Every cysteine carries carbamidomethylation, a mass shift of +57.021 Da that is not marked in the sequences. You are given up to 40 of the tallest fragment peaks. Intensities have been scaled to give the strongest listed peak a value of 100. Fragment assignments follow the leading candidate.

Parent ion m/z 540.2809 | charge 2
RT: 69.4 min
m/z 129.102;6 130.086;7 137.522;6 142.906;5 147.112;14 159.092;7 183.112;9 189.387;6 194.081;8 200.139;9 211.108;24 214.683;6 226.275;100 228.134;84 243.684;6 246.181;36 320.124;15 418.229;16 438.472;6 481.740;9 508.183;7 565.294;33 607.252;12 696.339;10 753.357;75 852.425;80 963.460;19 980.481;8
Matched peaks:
y1-H2O 129.102
y1-NH3 130.086
y1 147.112
a2 200.139
b2-NH3 211.108
b2 228.134
y2 246.181
internal-FGD 320.124
y4 418.229
y9-H2O²⁺ 481.740
y5 565.294
y6 696.339
y7 753.357
y8 852.425
y9-NH3 963.460
y9 980.481
Rank 1: VQVGMFGDVK
Chance of being right: 99%
Chemical formula: C48H78N12O14S
Calculated mass: 1078.5481 Da
Mass error: -0.8 ppm
Bond coverage: 8 of 9
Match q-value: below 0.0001
Measured neutral mass: 1078.547 Da

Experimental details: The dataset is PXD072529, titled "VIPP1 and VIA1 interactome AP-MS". The study's record names Synechocystis sp. PCC 6803 and Chlamydomonas reinhardtii. Experimental condition: extract: co-immunoprecipitation eluate, in-gel trypsin digest. Digestion protease: trypsin. Ions fragmented via HCD.